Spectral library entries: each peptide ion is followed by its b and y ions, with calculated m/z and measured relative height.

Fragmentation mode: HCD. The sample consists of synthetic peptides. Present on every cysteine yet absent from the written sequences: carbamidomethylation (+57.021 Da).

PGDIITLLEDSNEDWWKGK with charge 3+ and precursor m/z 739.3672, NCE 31
147.11/47.4 y1
155.08/21.1 b2
204.13/52.6 y2
270.11/100.0 b3
332.23/26.3 y3
383.19/89.5 b4
496.28/36.8 b5
518.31/36.8 y4
575.27/26.3 y9(2+)
597.32/31.6 b6
704.39/63.1 y5
710.41/31.6 b7
753.85/47.4 y12(2+)
819.41/47.4 y6
860.91/47.4 y14(2+)
917.45/36.8 y15(2+)
948.46/21.1 y7
1031.51/21.1 y17(2+)
1060.02/36.8 y18(2+)
1149.53/15.8 y9
1264.56/31.6 y10
1393.60/31.6 y11

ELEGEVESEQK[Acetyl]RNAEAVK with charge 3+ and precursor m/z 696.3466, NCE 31
147.11/19.0 y1
243.13/21.0 b2
246.18/13.0 y2
317.22/16.0 y3
372.18/2.0 b3
429.20/2.0 b4
446.26/5.0 y4
517.30/1.0 y5
543.31/9.0 y9(2+)
607.83/8.0 y10(2+)
631.34/2.0 y6
651.34/59.0 y11(2+)
715.87/87.0 y12(2+)
765.40/97.0 y13(2+)
787.44/3.0 y7
829.92/25.0 y14(2+)
858.43/100.0 y15(2+)
922.95/72.0 y16(2+)
979.49/2.0 y17(2+)
1085.61/4.0 y9
1301.68/5.0 y11

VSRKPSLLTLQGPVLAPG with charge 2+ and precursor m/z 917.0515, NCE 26
173.09/27.0 y2
244.13/8.0 y3
343.21/3.0 b3
471.30/5.0 b4
553.33/1.0 y6
610.36/2.0 y7
612.38/4.0 b11(2+)
640.89/6.0 b12(2+)
689.41/4.0 b13(2+)
738.95/33.0 b14(2+)
768.47/3.0 b7
795.49/46.0 b15(2+)
831.01/100.0 b16(2+)
879.54/2.0 b17(2+)
881.56/6.0 b8
982.60/3.0 b9
1095.69/7.0 b10
1223.75/12.0 b11
1280.77/5.0 b12
1476.89/2.0 b14
1589.97/4.0 b15
1661.01/12.0 b16

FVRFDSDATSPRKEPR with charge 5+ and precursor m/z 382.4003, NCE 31
175.12/18.0 y1
247.14/5.0 b2
261.49/3.0 y6(3+)
272.17/100.0 y2
290.50/3.0 y7(3+)
333.17/4.0 b5(2+)
343.21/3.0 y5(2+)
376.69/2.0 b6(2+)
391.74/71.0 y6(2+)
401.21/2.0 y3
403.25/8.0 b3
434.20/10.0 b7(2+)
435.25/60.0 y7(2+)
485.78/51.0 y8(2+)
521.29/26.0 y9(2+)
529.31/8.0 y4
550.31/2.0 b4
554.62/1.0 y14(3+)
578.81/11.0 y10(2+)
665.34/8.0 b5
752.37/5.0 b6
753.37/2.0 y13(2+)
867.40/23.0 b7
938.44/3.0 b8

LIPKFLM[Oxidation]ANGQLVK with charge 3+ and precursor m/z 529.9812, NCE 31
147.11/16.0 y1
227.18/17.0 b2
246.18/6.0 y2
359.27/2.0 y3
544.35/5.0 y5
568.81/1.0 y10(2+)
632.86/6.0 y11(2+)
658.39/5.0 y6
671.88/2.0 b12(2+)
681.38/100.0 y12(2+)
729.43/7.0 y7
876.46/5.0 y8
989.54/4.0 y9
1136.61/8.0 y10

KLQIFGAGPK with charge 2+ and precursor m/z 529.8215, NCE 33
147.11/17.1 y1
242.19/26.8 b2
244.17/43.9 y2
288.66/4.9 y6(2+)
301.19/63.4 y3
370.24/19.5 b3
372.22/22.0 y4
429.25/56.1 y5
483.33/7.3 b4
576.31/87.8 y6
630.40/2.4 b5
687.42/2.4 b6
689.40/68.3 y7
758.46/2.4 b7
815.48/9.8 b8
817.46/100.0 y8
930.54/73.2 y9